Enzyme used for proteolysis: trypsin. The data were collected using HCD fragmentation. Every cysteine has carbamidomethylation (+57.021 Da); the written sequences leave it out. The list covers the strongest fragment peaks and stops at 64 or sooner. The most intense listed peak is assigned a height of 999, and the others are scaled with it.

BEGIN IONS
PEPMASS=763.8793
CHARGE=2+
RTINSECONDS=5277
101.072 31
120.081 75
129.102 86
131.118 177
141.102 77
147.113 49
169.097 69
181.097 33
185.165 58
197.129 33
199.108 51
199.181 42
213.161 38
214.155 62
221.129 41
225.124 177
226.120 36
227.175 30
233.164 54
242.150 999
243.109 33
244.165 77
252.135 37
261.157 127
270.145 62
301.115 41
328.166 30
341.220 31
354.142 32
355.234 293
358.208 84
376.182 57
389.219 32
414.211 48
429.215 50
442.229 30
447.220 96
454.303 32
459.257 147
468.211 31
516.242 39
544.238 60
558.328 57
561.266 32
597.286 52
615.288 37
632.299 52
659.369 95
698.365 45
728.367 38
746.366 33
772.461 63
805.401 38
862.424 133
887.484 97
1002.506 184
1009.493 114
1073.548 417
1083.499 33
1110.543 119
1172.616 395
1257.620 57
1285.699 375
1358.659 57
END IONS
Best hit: APTFTFGSSALADNK (prob. 99%)
PTMs: none
Elemental formula: C68H103N17O23
Calculated mass: 1525.7413 Da
Precursor error: +1.8 ppm
Matched intensity: 38%
Bonds covered: 11 of 14
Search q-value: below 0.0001
Order not shown by the fragments: S8-L11
Annotated peaks: 242.150: a3+; 862.424: y9+; 261.157: y2+; 1110.543: y11+; 1009.493: y10+; 447.220: y4+; 129.102: y1-H2O+; 141.102: a2+; 120.081: imm(F); 169.097: b2+; 270.145: b3+; 1257.620: y12+; 1358.659: y13+; 376.182: y3+; 429.215: y4-H2O+; 147.113: y1+; 301.115: ADN internal; 805.401: y8+; 728.367: y14++; 252.135: b3-H2O+